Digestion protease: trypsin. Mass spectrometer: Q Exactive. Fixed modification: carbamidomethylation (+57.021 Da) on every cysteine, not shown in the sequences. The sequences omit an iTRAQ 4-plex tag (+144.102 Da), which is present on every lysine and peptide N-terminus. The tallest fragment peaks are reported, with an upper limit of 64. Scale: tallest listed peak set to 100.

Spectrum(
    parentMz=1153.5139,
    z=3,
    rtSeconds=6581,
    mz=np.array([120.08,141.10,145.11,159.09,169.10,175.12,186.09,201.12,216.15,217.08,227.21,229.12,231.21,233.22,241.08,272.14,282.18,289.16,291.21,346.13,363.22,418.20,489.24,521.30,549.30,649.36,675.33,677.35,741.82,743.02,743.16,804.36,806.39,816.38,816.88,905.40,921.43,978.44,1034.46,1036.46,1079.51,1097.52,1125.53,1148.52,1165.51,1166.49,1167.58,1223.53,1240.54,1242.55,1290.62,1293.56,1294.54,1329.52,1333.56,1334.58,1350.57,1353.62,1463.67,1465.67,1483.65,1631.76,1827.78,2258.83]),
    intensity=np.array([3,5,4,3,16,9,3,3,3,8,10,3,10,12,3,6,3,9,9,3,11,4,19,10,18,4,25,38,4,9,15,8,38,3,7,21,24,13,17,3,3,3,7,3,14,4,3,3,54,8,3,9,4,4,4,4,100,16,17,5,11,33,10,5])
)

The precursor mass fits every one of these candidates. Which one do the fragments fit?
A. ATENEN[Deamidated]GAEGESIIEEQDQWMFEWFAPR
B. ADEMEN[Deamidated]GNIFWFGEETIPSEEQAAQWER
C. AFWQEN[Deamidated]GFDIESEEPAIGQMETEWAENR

C

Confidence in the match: 99%
Ion assignments:
* 120.08 = F immonium
* 141.10 = internal PA-CO
* 145.11 = intact tag
* 159.09 = W immonium
* 169.10 = internal PA
* 175.12 = y1
* 186.09 = internal GQ
* 201.12 = internal DI-CO
* 216.15 = b1
* 217.08 = internal ES
* 229.12 = internal DI
* 272.14 = y2-NH3
* 282.18 = internal PAI
* 289.16 = y2
* 346.13 = internal ESE
* 363.22 = b2
* 418.20 = y3
* 489.24 = y4
* 521.30 = a3
* 549.30 = b3
* 649.36 = a4
* 675.33 = y5
* 677.35 = b4
* 804.36 = y6
* 806.39 = b5
* 816.38 = y14(2+)
* 905.40 = y7
* 921.43 = b6
* 978.44 = b7
* 1034.46 = y8
* 1097.52 = a8
* 1125.53 = b8
* 1165.51 = y9
* 1223.53 = b9-NH3
* 1240.54 = b9
* 1293.56 = y10
* 1333.56 = y11-NH3
* 1350.57 = y11
* 1353.62 = b10
* 1463.67 = y12
* 1465.67 = b11-NH3
* 1631.76 = y14
* 1827.78 = b14